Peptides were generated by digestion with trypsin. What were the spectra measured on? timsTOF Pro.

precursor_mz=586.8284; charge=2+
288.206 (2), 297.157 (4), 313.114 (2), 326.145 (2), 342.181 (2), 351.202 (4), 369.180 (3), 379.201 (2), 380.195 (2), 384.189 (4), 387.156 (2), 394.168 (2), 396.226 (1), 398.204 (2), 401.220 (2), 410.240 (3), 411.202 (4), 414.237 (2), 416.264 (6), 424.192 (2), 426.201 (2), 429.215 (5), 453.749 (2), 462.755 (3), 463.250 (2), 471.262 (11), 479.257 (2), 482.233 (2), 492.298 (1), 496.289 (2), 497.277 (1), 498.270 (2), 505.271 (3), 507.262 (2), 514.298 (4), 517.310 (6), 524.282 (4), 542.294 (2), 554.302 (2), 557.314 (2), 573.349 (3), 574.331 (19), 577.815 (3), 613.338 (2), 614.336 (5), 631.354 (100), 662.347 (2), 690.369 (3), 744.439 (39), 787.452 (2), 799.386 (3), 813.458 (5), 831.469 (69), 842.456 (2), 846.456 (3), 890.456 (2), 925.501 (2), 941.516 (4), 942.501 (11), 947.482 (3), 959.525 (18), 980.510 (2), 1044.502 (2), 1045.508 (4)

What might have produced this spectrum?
{"GGVQSLGGTGALR": "very strong, 99%"}

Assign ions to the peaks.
[(288.206, "y2"), (342.181, "b4"), (411.202, "b5-H2O"), (416.264, "y4"), (429.215, "b5"), (471.262, "y10-H2O 2+"), (514.298, "a6"), (517.310, "y5"), (524.282, "b6-H2O"), (542.294, "b6"), (574.331, "y6"), (577.815, "parent-H2O 2+"), (613.338, "y7-H2O"), (631.354, "y7"), (744.439, "y8"), (813.458, "y9-H2O"), (831.469, "y9"), (941.516, "y10-H2O"), (942.501, "y10-NH3"), (959.525, "y10"), (980.510, "b12-H2O")]

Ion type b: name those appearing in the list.
b4, b5 and b6.

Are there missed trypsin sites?
It has none.

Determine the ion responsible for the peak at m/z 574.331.
The annotation at m/z 574.331 is y6, which stands for the last 6 residues (GTGALR), charge 1+.